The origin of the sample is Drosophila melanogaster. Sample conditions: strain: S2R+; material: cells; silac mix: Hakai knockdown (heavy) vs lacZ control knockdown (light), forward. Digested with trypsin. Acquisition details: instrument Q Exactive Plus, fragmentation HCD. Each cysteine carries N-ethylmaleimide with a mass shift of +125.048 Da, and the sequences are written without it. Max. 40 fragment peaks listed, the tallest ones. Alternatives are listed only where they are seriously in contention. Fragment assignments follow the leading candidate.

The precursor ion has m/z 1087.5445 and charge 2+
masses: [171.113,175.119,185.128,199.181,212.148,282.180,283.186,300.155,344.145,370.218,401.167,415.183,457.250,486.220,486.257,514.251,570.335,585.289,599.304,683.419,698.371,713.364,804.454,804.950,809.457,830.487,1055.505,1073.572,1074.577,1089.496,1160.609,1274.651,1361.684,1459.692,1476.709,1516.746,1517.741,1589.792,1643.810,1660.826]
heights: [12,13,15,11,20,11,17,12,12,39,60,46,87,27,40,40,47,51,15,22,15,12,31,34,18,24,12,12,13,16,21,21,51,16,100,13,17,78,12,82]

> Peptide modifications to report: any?
Yep: a heavy SILAC label on K21.

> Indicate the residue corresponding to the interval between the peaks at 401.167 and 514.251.
The residue mass of leucine or isoleucine (L/I) is 113.084, which matches the gap of 113.084.

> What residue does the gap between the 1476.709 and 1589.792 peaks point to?
It works out to 113.083, which fits leucine or isoleucine (L/I) (residue mass 113.084).

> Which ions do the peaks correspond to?
1476.709 y14
457.250 y5
1660.826 y16
1589.792 y15
401.167 b4
585.289 b6
1361.684 y13
570.335 y6
415.183 internal-DDIA
514.251 b5
486.257 a5
370.218 y4
830.487 y8
683.419 y7
1160.609 y11
1274.651 y12
212.148 y2
283.186 y3
1459.692 y14-NH3
185.128 internal-IA
698.371 b7
1074.577 y10 13C
171.113 b2
1073.572 y10
1643.810 y16-NH3
344.145 internal-DDI
300.155 internal-DIA

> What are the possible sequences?
AVDDIALDSNSNEFLLSSAGK[Label:13C(6)15N(2)]
Est. probability: 99%

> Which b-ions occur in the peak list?
b2, b4, b5, b6 and b7.

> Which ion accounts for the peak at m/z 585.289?
That's b6 at m/z 585.289, in other words the first 6 residues (AVDDIA), charge 1+.

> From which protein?
Rab proteins geranylgeranyltransferase component A (Rep, Q9V8W3), residues 279 to 299.

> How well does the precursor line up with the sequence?
+5.3 ppm, based on a calculated m/z of 1087.5388.